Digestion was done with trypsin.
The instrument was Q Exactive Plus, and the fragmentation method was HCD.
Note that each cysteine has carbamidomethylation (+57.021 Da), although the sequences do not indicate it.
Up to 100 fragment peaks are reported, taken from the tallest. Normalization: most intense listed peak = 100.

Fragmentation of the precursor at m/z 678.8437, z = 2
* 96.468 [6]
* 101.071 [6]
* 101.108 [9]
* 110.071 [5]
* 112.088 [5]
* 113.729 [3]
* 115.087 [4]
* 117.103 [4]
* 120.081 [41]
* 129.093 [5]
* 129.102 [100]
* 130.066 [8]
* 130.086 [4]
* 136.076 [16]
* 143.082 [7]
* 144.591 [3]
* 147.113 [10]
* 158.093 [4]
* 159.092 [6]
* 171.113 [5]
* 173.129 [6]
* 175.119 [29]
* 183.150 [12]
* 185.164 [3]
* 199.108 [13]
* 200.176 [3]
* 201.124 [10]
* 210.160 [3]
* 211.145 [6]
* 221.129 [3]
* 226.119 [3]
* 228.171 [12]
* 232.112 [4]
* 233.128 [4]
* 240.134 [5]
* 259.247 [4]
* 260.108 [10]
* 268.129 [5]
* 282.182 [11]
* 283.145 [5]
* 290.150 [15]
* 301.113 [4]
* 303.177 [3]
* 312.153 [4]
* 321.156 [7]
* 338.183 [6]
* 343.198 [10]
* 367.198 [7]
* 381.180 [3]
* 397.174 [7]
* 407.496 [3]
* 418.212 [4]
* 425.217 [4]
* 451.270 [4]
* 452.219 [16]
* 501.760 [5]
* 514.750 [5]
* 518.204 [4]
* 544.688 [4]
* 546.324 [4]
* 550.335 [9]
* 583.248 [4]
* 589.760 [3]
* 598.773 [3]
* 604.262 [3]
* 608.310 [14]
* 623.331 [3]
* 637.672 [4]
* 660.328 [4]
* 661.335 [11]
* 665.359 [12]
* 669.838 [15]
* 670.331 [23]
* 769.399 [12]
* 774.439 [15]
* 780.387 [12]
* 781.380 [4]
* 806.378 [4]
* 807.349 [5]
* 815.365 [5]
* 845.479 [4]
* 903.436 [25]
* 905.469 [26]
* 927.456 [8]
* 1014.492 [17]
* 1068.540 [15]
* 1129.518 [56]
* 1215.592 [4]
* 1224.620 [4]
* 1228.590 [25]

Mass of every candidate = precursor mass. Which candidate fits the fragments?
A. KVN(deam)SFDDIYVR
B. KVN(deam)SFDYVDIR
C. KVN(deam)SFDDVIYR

Answer: C

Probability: 0.99
Fragment assignments:
* 175.119 = y1
* 338.183 = y2
* 451.270 = y3
* 550.335 = y4
* 665.359 = y5
* 780.387 = y6
* 927.456 = y7
* 1014.492 = y8
* 1129.518 = y9
* 1228.590 = y10
* 228.171 = b2
* 343.198 = b3
* 807.349 = b7
* 158.093 = y1-NH3
* 321.156 = y2-NH3
* 210.160 = b2-H2O
* 211.145 = b2-NH3
* 101.108 = a1
* 200.176 = a2
* 669.838 = prec-H2O²⁺
* 670.331 = prec-NH3²⁺
* 112.088 = immonium R-NH3
* 120.081 = immonium F
* 136.076 = immonium Y